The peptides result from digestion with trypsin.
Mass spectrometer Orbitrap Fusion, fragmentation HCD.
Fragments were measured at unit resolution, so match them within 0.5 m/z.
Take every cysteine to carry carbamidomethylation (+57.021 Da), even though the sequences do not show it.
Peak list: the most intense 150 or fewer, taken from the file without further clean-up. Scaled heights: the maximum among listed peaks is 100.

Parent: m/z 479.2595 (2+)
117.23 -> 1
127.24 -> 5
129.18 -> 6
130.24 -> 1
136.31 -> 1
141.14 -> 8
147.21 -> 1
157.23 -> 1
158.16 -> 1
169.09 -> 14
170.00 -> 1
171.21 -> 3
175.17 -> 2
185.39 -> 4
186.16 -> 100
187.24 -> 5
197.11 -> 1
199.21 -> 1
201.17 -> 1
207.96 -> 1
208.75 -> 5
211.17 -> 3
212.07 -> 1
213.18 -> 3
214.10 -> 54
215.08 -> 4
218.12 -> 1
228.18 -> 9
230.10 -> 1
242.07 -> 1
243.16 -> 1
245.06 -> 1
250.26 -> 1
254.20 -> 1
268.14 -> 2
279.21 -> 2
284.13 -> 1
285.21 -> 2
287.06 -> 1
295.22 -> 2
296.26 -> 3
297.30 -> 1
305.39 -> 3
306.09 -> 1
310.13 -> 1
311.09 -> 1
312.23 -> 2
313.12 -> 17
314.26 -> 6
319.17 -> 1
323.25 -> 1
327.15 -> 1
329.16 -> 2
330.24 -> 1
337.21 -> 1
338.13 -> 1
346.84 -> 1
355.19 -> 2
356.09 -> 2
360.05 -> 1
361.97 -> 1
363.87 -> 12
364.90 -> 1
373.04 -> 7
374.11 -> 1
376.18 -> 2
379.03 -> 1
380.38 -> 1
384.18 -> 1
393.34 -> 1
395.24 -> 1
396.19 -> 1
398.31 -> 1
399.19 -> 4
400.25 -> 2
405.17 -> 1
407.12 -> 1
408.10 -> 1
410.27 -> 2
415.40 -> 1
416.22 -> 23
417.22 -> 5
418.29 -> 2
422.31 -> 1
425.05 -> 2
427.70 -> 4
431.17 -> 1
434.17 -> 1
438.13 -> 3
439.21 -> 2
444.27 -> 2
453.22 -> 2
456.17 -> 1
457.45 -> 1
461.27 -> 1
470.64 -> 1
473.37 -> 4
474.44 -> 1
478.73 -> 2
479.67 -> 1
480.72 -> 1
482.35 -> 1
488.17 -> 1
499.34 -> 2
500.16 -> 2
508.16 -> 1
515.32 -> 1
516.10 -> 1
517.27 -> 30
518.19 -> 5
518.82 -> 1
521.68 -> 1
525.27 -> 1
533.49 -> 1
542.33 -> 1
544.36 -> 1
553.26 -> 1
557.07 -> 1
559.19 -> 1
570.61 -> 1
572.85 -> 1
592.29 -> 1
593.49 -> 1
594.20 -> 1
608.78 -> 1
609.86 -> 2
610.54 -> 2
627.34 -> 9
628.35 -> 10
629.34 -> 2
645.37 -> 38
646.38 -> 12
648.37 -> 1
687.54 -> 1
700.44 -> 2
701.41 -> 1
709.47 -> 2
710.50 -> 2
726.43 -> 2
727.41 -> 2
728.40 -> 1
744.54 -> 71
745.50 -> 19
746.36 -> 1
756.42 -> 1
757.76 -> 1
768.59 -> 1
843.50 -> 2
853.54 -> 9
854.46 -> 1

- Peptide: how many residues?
  9 residues in total.

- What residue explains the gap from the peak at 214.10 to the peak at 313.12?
  With a residue mass of 99.07, valine (V) matches the gap of 99.02.

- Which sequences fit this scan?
  NVVQTPGSR (99%)

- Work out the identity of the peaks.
  186.16 (a2); 208.75 (y4^2); 214.10 (b2); 296.26 (b3-17); 313.12 (b3); 363.87 (y7-18^2); 399.19 (y4-17); 400.25 (y4-17+i); 416.22 (y4); 417.22 (y4+i); 517.27 (y5); 518.19 (y5+i); 627.34 (y6-18); 628.35 (y6-17); 629.34 (y6-17+i); 645.37 (y6); 646.38 (y6+i); 727.41 (y7-17); 728.40 (y7-17+i); 744.54 (y7); 745.50 (y7+i)

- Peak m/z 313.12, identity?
  Peak at m/z 313.12, assigned b3: the first 3 residues (NVV), charge 1+.

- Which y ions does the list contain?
  y4, y5, y6 and y7.

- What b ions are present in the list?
  b2 and b3.

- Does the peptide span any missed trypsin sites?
  Missed cleavages: none.